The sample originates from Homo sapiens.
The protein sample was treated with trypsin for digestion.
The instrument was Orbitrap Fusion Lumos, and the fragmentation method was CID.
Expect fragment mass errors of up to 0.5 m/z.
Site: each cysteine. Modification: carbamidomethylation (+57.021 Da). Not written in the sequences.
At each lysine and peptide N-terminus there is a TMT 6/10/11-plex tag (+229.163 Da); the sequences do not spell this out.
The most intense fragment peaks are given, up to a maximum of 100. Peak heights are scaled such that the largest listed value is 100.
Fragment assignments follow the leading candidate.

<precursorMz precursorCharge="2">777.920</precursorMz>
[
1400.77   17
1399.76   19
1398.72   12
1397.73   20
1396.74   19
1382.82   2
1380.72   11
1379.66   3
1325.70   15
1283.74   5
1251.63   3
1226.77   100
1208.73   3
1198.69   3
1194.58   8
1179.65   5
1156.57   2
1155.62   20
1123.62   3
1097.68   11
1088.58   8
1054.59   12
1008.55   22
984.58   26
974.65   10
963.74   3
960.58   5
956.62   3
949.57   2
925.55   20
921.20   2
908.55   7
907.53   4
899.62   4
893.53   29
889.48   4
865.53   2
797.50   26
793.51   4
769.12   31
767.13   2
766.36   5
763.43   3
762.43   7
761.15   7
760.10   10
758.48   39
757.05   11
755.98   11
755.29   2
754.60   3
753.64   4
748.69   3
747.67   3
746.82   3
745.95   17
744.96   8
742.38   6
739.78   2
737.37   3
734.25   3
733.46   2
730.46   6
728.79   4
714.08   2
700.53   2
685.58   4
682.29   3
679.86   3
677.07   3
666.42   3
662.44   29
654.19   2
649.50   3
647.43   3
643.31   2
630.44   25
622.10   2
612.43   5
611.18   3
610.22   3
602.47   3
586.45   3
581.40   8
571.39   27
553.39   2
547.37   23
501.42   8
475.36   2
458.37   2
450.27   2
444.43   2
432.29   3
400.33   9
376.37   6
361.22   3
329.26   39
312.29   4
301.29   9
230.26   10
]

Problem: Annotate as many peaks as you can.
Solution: 458.37 y4 | 571.39 y5 +L | 797.50 y7 +PE | 925.55 y8 +Q | 1054.59 y9 +E | 1155.62 y10 +T | 1226.77 y11 +A | 400.33 b2 +VA | 501.42 b3 +T | 630.44 b4 +E | 758.48 b5 +Q | 984.58 b7 +PE | 1097.68 b8 +L | 1283.74 b10 +EG | 1380.72 b11 +P | 312.29 y3-NH3 | 553.39 y5-H2O | 907.53 y8-H2O | 908.55 y8-NH3 | 612.43 b4-H2O | 301.29 a1 | 602.47 a4 | 730.46 a5 | 956.62 a7 | 1198.69 a9 | 329.26 y3 or b1 | 769.12 parent-H2O++ | 1156.57 y10 13C

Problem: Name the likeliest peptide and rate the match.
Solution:
1. VATEQPELEGPR (firm)

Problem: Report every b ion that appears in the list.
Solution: b2, b3, b4, b5, b7, b8, b10 and b11.

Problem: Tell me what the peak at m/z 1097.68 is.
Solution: The peak at m/z 1097.68 is the ion b8, which here means the first 8 residues (VATEQPEL), charge 1+.

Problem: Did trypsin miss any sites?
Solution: None.

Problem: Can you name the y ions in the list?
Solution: y4, y5, y7, y8, y9, y10 and y11.